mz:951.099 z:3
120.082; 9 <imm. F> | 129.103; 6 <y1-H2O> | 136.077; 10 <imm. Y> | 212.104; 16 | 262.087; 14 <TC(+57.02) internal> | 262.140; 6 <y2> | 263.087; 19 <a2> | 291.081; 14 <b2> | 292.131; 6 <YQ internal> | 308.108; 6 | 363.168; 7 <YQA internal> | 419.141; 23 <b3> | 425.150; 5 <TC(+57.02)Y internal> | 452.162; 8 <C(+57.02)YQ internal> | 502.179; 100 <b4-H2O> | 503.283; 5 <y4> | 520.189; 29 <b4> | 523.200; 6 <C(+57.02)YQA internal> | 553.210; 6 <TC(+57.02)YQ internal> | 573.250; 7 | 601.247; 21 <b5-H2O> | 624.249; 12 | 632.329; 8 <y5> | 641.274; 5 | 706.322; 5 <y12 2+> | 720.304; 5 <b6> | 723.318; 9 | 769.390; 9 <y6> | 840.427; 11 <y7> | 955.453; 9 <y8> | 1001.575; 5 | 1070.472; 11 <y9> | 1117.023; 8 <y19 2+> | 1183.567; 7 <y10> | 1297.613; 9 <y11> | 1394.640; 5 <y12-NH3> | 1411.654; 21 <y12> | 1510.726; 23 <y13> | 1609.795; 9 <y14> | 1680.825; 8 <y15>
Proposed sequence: C(+39.99)FQTVTC(+57.02)YQAVVNNLDDAHEQIDK, 75%; alternatively something else, 25%
Neutral mass: 2850.275 Da

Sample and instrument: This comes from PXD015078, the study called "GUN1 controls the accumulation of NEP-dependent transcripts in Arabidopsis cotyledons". Source species: Arabidopsis thaliana. Conditions of this sample: strain: Col-0; genotype: wild type; material: seedlings (cotyledons); treatment: lincomycin; time: 6 days after sowing; extract: soluble protein fraction. The peptides result from digestion with trypsin. Spectrometer: Q Exactive.